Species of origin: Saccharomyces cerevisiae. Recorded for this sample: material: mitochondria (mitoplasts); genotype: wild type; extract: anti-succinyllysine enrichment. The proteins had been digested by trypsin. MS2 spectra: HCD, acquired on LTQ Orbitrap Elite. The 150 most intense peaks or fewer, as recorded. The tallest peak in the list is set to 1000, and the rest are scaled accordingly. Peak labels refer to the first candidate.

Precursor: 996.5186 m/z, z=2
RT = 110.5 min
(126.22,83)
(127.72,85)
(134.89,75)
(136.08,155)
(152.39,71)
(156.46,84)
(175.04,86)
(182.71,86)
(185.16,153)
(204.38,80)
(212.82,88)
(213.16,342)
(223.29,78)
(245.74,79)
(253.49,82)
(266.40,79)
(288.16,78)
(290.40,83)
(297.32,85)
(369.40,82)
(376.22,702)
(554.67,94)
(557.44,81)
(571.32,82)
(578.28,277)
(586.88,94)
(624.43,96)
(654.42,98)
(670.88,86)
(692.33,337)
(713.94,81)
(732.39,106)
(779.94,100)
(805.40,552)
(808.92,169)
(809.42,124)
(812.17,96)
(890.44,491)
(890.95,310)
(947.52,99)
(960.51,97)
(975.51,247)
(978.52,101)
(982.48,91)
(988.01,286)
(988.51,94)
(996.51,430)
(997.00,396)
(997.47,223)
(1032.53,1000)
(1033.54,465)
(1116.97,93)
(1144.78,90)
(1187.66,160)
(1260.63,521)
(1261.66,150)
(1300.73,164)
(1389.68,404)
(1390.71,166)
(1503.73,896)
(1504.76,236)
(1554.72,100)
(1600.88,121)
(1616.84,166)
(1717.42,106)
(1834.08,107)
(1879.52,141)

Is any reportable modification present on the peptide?
Yes. What should be reported: succinylation on K7.

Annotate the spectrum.
578.28 y6, 692.33 y7, 805.40 y8, 975.51 y10, 1032.53 y11, 1260.63 y12, 1389.68 y13, 1503.73 y14, 1616.84 y15, 808.92 y15^2+, 890.44 y16^2+, 213.16 b2, 376.22 b3, 732.39 b6, 960.51 b7, 1300.73 b11, 185.16 a2, 988.01 parent-17^2+, 136.08 Imm-Y, 809.42 y15^2+ isotope, 890.95 y16^2+ isotope, 988.51 parent-17^2+ isotope, 1033.54 y11 isotope

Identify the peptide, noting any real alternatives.
IVYLNEK[Succinyl]GGIINGSTGEK
Match confidence: confident